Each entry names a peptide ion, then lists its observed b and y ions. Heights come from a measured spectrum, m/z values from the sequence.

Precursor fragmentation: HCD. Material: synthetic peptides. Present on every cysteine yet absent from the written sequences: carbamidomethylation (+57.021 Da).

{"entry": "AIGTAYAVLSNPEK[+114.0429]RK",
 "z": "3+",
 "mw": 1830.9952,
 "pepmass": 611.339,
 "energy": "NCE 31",
 "peaks": [[147.113, 50, "y1"], [185.128, 180, "b2"], [242.150, 40, "b3"], [343.198, 20, "b4"], [486.765, 20, "y7++"], [543.307, 60, "y8++"], [545.352, 20, "y3"], [592.841, 120, "y9++"], [628.359, 200, "y10++"], [709.891, 260, "y11++"], [745.410, 180, "y12++"], [771.447, 170, "y5"], [795.934, 90, "y13++"], [824.444, 999, "y14++"], [885.490, 80, "y6"], [972.522, 180, "y7"], [1085.606, 140, "y8"], [1184.675, 60, "y9"], [1255.712, 30, "y10"]]}

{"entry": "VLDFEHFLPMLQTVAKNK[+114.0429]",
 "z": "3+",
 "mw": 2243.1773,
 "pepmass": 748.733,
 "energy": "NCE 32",
 "peaks": [[213.160, 100, "b2"], [261.156, 220, "y1"], [328.187, 50, "b3"], [501.258, 110, "b8++"], [503.294, 240, "y3"], [549.785, 130, "b9++"], [574.331, 649, "y4"], [615.305, 50, "b10++"], [622.345, 60, "y10++"], [673.399, 470, "y5"], [741.357, 140, "b6"], [774.447, 659, "y6"], [786.400, 50, "b13++"], [885.472, 270, "y14++"], [888.425, 360, "b7"], [902.505, 290, "y7"], [1001.509, 999, "b8"], [1015.589, 140, "y8"], [1229.602, 529, "b10"], [1243.683, 100, "y10"], [1342.686, 180, "b11"]]}

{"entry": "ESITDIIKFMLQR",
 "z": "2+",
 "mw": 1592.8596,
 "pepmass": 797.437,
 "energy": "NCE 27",
 "peaks": [[546.241, 333, "b5"], [632.858, 666, "y10++"], [694.370, 666, "y5"], [732.916, 333, "y12++"], [822.465, 999, "y6"], [935.549, 999, "y7"], [1048.634, 666, "y8"], [1264.708, 333, "y10"]]}